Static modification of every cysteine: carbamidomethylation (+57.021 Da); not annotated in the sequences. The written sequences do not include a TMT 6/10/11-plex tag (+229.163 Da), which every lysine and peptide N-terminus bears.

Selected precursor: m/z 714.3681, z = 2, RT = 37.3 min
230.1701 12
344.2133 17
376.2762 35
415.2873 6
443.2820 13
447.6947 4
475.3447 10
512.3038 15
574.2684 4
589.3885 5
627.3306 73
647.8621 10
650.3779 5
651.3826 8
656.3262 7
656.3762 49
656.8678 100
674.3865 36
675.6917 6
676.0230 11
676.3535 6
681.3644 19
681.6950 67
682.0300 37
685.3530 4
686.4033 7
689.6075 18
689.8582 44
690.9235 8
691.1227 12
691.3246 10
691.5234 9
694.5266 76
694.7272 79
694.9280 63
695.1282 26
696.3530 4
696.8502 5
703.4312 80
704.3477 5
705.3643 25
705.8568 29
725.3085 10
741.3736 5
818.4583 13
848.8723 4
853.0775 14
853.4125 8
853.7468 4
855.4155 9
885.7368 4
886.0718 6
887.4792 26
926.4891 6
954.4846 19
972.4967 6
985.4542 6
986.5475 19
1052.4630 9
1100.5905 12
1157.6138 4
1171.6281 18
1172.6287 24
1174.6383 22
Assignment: NVS(+79.97)DNNVK (almost certain, 99%)
Formula: C51[13C]8H101N14[15N]2O22P | Monoisotopic mass: 1426.7223 Da | Share of listed intensity explained: 34% | From protein: Chorein N-terminal domain-containing protein (PF3D7_0522400, C0H4F8) | Position in protein: 8256-8263
Explained peaks:
- y1, 376.2762
- y2, 475.3447
- y3, 589.3885
- y4, 703.4312
- y5, 818.4583
- y6, 985.4542
- b1, 344.2133
- b2, 443.2820
- b4, 725.3085
- b7, 1052.4630
- y4-NH3, 686.4033
- y6-H3PO4, 887.4792
- y7-H3PO4, 986.5475
- b3-H3PO4, 512.3038
- b4-H3PO4, 627.3306
- b5-H3PO4, 741.3736
- b6-H3PO4, 855.4155
- b7-H3PO4, 954.4846
- a2, 415.2873
- p-H2O 2+, 705.3643
- p-NH3 2+, 705.8568
- whole tag, 230.1701

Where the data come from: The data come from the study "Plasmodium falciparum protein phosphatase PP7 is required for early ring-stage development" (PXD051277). Species sampled: Plasmodium falciparum 3D7. Sample details: strain: 3D7 DiCre PP7-HA:loxP; material: schizonts (saponin-lysed parasite pellet); medium: RPMI 1640 with Albumax II in human erythrocytes; extract: SMOAC phosphopeptide enrichment, basic reversed-phase fractionation; tmt channels: vehicle (DMSO) vs rapamycin-induced PP7 disruption, 5 each; fraction: fraction 4. Digestion was done with trypsin. Fragment spectra were generated by CID and measured on Orbitrap Eclipse.